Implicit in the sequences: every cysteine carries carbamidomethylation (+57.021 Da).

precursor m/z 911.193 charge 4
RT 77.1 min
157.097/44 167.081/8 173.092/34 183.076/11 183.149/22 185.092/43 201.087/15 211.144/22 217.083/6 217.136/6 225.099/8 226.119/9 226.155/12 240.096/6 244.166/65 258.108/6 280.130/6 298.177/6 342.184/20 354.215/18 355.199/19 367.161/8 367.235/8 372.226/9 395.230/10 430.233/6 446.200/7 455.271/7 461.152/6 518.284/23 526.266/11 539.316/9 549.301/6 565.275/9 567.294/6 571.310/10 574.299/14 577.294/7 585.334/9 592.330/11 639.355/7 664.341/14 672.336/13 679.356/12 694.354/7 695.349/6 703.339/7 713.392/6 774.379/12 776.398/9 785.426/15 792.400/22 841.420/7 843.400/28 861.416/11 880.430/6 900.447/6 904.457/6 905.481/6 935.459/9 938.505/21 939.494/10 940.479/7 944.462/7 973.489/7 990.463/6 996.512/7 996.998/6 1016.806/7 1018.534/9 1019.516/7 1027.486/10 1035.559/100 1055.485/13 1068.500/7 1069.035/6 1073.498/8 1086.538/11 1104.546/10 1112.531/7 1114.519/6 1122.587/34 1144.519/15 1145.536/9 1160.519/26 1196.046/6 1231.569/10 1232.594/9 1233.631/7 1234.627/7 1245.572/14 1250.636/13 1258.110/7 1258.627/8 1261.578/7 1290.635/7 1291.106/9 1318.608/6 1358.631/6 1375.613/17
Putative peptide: EAPSPLM[Oxidation]IHSPQMSQFQS[Formyl]LTHQSPPQQNVQPK [outside chance]; EAPSPLMIHSPQM[Oxidation]SQFQSLT[Formyl]HQSPPQQNVQPK [outside chance]; EAPSPLM[Oxidation]IHSPQMSQFQSLT[Formyl]HQSPPQQNVQPK [outside chance]
Neutral mass: 3640.743 Da
Explained peaks, assuming the first:
y2 +PK	244.166
y3 +Q	372.226
y5 +NV	585.334
y6 +Q	713.392
y8 +PQ	938.505
y9 +P	1035.559
y9^2+	518.284
y10 +S	1122.587
y11 +Q	1250.636
y12^2+ +H	694.354
y17^2+	996.512
y28^3+	1086.538
b2 +EA	201.087
y2-H2O	226.155
y3-H2O	354.215
y3-NH3	355.199
y9-NH3	1018.534
y11-NH3	1233.631
b2-H2O	183.076
b3-H2O	280.130
b4-H2O	367.161
b6-H2O	577.294
b19-H2O^2+	1068.500
a2	173.092
int(SPL)	298.177
int(PSPL)	395.230
int(PPQQN)	565.275
int(PPQQNV)	664.341
int(PQQNVQ)	695.349
y11-NH3 13C	1234.627

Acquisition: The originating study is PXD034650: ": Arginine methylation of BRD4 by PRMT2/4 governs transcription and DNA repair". Source organism: Homo sapiens. Sample details: strain: HEK293T; material: Myc-BRD4 immunoprecipitate gel band; genotype: overexpression of Myc-BRD4. Digest: trypsin. Acquisition: HCD on Orbitrap Fusion Lumos.